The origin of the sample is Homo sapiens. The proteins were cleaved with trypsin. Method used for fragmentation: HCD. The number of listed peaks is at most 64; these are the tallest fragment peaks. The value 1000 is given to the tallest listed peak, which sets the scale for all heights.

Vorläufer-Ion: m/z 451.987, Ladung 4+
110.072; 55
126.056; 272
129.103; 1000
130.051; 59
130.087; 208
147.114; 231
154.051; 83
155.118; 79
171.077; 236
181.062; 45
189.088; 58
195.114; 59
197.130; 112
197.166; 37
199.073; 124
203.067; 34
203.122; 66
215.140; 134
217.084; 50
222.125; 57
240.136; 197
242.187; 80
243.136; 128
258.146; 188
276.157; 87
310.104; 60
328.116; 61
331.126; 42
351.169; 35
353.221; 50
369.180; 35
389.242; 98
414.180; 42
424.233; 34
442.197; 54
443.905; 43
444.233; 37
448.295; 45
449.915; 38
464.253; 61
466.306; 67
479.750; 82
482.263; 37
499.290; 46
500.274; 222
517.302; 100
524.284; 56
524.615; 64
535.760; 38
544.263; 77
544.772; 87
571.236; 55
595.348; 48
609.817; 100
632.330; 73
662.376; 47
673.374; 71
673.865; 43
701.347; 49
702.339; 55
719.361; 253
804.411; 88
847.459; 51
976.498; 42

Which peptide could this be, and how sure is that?
- ESELKLEEKSDQLEK [0.99]

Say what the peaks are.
{"147.11": "y1 +K", "276.16": "y2 +E", "389.24": "y3 +L", "517.30": "y4 +Q", "632.33": "y5 +D", "719.36": "y6 +S", "847.46": "y7 +K", "424.23": "y7^2", "976.50": "y8 +E", "609.82": "y10^2 +LE", "673.87": "y11^2 +K", "217.08": "b2 +ES", "129.10": "y1-H2O", "130.09": "y1-NH3", "258.15": "y2-H2O", "499.29": "y4-H2O", "500.27": "y4-NH3", "701.35": "y6-H2O", "702.34": "y6-NH3", "479.75": "y8-H2O^2", "199.07": "b2-H2O", "328.12": "b3-H2O", "189.09": "a2", "331.13": "int. SDQ"}

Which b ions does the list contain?
b2.

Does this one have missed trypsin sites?
The peptide has 2, after K5 and K9.

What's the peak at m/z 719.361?
The signal at m/z 719.361 corresponds to y6, namely the last 6 residues (SDQLEK), charge 1+.

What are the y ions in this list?
y1, y2, y3, y4, y5, y6, y7, y8, y10 and y11.